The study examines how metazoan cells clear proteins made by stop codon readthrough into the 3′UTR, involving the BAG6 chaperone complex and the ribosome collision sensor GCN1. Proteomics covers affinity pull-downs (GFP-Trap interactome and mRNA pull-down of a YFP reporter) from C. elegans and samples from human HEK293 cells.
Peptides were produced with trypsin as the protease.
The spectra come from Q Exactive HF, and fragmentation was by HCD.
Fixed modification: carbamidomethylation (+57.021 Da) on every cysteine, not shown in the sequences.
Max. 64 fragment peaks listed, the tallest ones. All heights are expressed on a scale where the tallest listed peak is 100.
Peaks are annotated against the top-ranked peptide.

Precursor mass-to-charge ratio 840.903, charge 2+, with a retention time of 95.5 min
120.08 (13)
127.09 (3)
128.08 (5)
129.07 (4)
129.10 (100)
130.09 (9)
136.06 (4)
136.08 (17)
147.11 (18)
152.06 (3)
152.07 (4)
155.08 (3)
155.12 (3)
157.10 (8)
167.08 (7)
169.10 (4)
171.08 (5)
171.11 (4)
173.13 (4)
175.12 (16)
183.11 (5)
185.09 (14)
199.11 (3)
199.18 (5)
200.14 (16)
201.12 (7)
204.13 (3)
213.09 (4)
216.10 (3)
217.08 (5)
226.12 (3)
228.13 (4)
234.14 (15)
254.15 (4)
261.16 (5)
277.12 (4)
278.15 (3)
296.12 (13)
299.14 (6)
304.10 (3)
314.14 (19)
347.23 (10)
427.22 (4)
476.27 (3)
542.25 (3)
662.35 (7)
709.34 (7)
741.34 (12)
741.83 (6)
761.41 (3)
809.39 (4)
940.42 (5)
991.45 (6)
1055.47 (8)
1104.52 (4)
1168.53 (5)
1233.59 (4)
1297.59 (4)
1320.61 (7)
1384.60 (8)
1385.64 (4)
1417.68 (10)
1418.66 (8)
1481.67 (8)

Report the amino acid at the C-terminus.
Residue: lysine (K).

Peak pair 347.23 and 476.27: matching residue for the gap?
Observed 129.04, residue mass 129.04, matched to glutamate (E).

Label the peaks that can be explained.
147.11  y(1) +K
234.14  y(2) +S
347.23  y(3) +L
476.27  y(4) +E
662.35  y(5) +W
809.39  y(6) +M[Oxidation]
940.42  y(7) +M
1055.47  y(8) +D
1168.53  y(9) +I
1297.59  y(10) +E
1384.60  y(11) +S
1481.67  y(12) +P
741.34  y(12) 2+
200.14  b(2) +AK
129.10  y(1)-H2O
130.09  y(1)-NH3
991.45  y(8)-CH4SO
1233.59  y(10)-CH4SO
1320.61  y(11)-CH4SO
1417.68  y(12)-CH4SO
709.34  y(12)-CH4SO 2+
183.11  b(2)-NH3
296.12  int(PSE-H2O)
314.14  int(PSE)
542.25  int(PSEID)

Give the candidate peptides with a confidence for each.
AKPSEIDMM[Oxidation]WELSK - very likely or AKPSEIDM[Oxidation]MWELSK - long shot
Same sequence; the site is what is uncertain.

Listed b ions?
b2.

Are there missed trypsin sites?
Count: 0.